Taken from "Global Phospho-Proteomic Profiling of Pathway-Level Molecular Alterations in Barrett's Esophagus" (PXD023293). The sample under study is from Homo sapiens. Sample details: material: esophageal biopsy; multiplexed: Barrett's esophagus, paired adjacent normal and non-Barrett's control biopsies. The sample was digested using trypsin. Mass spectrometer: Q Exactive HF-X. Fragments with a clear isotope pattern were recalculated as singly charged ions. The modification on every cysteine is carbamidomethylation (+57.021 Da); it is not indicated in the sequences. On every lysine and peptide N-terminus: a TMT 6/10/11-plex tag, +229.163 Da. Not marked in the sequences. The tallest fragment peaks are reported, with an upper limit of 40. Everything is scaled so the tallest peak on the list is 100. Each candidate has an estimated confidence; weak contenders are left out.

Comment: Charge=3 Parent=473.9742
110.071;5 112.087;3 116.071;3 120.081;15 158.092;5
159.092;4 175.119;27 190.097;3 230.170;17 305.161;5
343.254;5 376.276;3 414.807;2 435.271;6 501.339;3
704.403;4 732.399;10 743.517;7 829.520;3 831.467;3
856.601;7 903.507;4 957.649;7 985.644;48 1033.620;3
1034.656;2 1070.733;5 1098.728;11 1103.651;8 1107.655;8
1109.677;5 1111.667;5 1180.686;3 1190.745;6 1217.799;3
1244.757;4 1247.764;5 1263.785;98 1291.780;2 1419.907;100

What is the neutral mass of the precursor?
1418.901 Da, which is the difference m/z − 1.00728 multiplied by 3.

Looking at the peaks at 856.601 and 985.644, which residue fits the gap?
Difference 129.043, in line with glutamate (E) (residue mass 129.043).

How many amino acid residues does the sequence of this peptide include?
It has 8 residues.

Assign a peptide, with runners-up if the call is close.
GVKLEIFR - secure

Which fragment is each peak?
mz,ion
175.119,y1 +R
435.271,y3 +IF
1034.656,y6 +KLE
743.517,b3 +GVK
856.601,b4 +L
985.644,b5 +E
1098.728,b6 +I
158.092,y1-NH3
305.161,y2-NH3
957.649,a5
1070.733,a6
1419.907,precursor
112.087,imm R-NH3
120.081,imm F
230.170,whole tag